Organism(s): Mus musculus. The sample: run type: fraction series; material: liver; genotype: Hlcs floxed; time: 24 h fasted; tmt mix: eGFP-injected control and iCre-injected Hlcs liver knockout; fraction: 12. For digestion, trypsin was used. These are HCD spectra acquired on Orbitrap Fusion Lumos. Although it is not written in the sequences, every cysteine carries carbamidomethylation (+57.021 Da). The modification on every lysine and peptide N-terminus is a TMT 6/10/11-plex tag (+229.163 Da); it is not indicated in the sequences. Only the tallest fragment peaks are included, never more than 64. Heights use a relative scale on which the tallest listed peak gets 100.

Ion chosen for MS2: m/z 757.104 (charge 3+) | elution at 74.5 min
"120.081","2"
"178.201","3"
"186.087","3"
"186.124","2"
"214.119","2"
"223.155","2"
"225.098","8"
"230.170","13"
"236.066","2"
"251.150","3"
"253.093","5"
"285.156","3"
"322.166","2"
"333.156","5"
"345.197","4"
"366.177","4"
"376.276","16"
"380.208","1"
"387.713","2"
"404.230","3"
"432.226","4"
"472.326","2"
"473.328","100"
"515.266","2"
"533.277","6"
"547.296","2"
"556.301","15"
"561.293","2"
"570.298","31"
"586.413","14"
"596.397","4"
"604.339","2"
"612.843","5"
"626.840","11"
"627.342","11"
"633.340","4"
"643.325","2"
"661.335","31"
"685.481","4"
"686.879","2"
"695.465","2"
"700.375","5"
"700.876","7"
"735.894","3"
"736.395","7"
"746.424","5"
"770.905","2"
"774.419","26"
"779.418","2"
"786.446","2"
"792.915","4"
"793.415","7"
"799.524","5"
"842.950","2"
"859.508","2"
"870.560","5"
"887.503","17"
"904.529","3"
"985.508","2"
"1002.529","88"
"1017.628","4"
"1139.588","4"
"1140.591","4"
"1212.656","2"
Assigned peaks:
376.276	y_1 +K
473.328	y_2 +P
586.413	y_3 +I
685.481	y_4 +V
799.524	y_5 +N
870.560	y_6 +A
1017.628	y_7 +F
345.197	b_1 +D
432.226	b_2 +S
533.277	b_3 +T
661.335	b_4 +Q
774.419	b_5 +L
887.503	b_6 +L
1002.529	b_7 +D
1139.588	b_8 +H
570.298	b_8 2+
626.840	b_9 2+ +L
700.375	b_10 2+ +F
735.894	b_11 2+ +A
792.915	b_12 2+ +N
515.266	b_3-H2O
643.325	b_4-H2O
985.508	b_7-NH3
561.293	b_8-H2O 2+
404.230	a_2
633.340	a_4
746.424	a_5
859.508	a_6
186.087	AN internal
186.124	NV-CO internal
214.119	NV internal
223.155	HL-CO internal
225.098	DH-CO internal
251.150	HL internal
253.093	DH internal
285.156	ANV internal
333.156	FAN internal
366.177	LDH internal
120.081	immonium F
230.170	whole tag
627.342	b_9 2+ iso1
700.876	b_10 2+ iso1
1140.591	b_8 iso1
Sequence: DSTQLLDHLFANVIPK
Match confidence: 99%
Elemental formula: C98[13C]8H171N23[15N]2O29
Calculated monoisotopic mass: 2268.2884 Da
Share of listed intensity explained: 87%
Bond coverage: 15 of 15
Species: Mus musculus